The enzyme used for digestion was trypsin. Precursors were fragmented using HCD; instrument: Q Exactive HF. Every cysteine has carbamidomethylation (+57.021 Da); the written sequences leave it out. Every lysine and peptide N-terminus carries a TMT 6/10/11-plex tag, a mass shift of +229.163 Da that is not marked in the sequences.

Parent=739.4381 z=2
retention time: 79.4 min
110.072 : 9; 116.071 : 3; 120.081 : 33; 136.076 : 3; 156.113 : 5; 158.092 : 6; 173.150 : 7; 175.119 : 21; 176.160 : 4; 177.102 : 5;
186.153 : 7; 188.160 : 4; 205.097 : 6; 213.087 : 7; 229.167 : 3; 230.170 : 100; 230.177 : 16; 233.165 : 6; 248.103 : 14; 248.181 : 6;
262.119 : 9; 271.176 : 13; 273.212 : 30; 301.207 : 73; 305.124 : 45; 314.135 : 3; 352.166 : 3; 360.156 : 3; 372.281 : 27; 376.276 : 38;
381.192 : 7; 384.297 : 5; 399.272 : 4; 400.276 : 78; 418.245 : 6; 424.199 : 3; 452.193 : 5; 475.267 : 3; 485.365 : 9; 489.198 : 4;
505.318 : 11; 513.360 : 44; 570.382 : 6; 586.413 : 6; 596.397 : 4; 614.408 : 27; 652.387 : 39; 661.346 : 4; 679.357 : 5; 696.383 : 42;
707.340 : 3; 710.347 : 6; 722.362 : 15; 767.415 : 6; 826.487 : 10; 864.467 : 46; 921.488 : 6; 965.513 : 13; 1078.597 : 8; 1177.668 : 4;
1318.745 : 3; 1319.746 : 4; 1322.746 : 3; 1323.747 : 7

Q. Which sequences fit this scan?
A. AVITPDFEK
Confidence: very strong, 99%
Alternative assignments: none

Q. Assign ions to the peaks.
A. imm(F) at 120.081, PD internal at 213.087, whole tag at 230.170, a1 at 273.212, b1 at 301.207, TPD internal at 314.135, PDF internal at 360.156, a2 at 372.281, y1 at 376.276, b2 at 400.276, a3 at 485.365, PDFE internal at 489.198, y2 at 505.318, b3 at 513.360, a4 at 586.413, b4-H2O at 596.397, b4 at 614.408, y3 at 652.387, y4 at 767.415, b6 at 826.487, y5 at 864.467, y6 at 965.513, y7 at 1078.597, y8 at 1177.668

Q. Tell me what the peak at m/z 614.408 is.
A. m/z 614.408 is due to b4, that is, the first 4 residues (AVIT), charge 1+.